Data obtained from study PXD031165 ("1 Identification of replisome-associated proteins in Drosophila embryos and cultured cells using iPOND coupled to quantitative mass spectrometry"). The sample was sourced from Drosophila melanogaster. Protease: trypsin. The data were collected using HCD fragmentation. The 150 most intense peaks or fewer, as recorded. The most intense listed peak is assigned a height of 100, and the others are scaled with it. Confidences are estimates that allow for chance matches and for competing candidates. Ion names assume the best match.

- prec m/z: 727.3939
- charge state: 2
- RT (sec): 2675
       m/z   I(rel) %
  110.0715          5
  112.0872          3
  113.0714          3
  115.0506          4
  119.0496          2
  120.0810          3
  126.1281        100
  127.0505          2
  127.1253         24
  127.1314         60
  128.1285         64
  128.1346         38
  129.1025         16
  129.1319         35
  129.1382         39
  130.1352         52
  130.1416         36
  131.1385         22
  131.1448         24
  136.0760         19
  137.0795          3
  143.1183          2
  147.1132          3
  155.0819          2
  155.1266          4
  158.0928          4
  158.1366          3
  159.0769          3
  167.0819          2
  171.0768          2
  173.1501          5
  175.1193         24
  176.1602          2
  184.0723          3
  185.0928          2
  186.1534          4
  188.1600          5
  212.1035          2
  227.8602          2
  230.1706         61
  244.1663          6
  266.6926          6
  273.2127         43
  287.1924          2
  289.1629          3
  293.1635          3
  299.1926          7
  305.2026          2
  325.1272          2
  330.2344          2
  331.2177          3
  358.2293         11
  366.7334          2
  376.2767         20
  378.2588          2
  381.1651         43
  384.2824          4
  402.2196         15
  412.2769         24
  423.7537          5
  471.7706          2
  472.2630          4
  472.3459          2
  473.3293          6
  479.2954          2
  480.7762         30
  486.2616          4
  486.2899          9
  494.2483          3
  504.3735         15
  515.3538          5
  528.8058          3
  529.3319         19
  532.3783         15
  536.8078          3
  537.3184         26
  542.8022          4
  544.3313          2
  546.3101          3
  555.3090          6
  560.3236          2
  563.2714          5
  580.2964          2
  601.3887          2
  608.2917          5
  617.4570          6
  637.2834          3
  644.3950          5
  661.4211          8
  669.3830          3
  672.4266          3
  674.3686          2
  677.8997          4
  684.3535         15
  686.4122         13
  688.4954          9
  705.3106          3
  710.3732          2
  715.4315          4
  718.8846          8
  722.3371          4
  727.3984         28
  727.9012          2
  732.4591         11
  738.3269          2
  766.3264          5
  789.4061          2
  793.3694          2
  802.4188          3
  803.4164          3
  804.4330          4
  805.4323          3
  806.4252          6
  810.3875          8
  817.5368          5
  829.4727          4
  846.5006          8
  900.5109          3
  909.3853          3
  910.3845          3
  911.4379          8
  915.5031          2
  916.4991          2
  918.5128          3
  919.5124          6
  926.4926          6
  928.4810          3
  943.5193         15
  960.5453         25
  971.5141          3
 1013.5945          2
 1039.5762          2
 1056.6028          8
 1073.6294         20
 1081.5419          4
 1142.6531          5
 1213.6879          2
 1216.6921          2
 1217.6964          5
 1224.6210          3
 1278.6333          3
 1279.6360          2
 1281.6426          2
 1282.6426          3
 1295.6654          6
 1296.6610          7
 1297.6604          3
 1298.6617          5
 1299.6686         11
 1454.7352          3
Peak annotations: 175.1193 (y1 +R), 532.3783 (y2 +K[+229.1629]), 661.4211 (y3 +E), 732.4591 (y4 +A), 366.7334 (y4++), 846.5006 (y5 +N), 423.7537 (y5++), 960.5453 (y6 +N), 480.7762 (y6++), 1073.6294 (y7 +I), 537.3184 (y7++), 381.1651 (b1 +[+229.1629]-C[+47.9847]), 494.2483 (b2 +I), 608.2917 (b3 +N), 722.3371 (b4 +N), 793.3694 (b5 +A), 158.0928 (y1-NH3), 515.3538 (y2-NH3), 644.3950 (y3-NH3), 715.4315 (y4-NH3), 829.4727 (y5-NH3), 943.5193 (y6-NH3), 471.7706 (y6-H2O++), 472.2630 (y6-NH3++), 1056.6028 (y7-NH3), 528.8058 (y7-NH3++), 705.3106 (b4-NH3), 580.2964 (a3), 718.8846 (parent-NH3++), 727.3984 (parent++), 112.0872 (imm(R-NH3)), 230.1706 (tag ion), 126.1281 (tag reporter), 127.1253 (tag reporter), 127.1314 (tag reporter), 128.1285 (tag reporter), 128.1346 (tag reporter), 129.1319 (tag reporter), 129.1382 (tag reporter), 130.1352 (tag reporter), 130.1416 (tag reporter), 131.1385 (tag reporter), 131.1448 (tag reporter), 727.9012 (parent++ isotope)
Best candidate: [+229.1629]-C[+47.9847]INNAEK[+229.1629]R (90%)
Molecular formula: C53[13C]8H106N16[15N]2O20S
Monoisotopic mass: 1452.7761 Da
Backbone bonds with an ion: 7 of 7
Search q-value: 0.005
Neutral mass: 1452.773 Da
Stretches of unproven order: none